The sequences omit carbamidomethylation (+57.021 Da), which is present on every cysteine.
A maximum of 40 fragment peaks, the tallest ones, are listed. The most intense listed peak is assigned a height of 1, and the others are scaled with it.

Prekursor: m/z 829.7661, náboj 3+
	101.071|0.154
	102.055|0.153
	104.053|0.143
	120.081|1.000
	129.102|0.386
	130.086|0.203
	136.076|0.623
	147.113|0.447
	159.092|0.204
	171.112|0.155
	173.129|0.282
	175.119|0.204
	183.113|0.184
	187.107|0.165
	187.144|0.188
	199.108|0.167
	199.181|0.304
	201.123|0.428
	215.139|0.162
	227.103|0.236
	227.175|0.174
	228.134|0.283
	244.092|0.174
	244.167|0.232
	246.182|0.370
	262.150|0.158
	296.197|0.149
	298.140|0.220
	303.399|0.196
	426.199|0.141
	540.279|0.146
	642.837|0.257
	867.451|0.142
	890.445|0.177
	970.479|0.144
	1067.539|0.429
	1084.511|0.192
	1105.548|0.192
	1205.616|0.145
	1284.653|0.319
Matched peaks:
102.055	immonium E
120.081	immonium F
129.102	y1-18
130.086	y1-17
136.076	immonium Y
147.113	y1
171.112	int(GI)
173.129	a2
183.113	b2-18
187.144	int(TL-28)
199.108	int(EP-28)
201.123	b2
215.139	int(TL)
227.103	int(EP)
228.134	int(LN)
244.092	int(NE)
246.182	y2
296.197	b3-18
642.837	y11(2+)
1284.653	y11
First choice: VTLNESIFGIEPNDHAIYLDVK (60%)

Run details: Protein cleavage by trypsin. Fragmentation technique: HCD.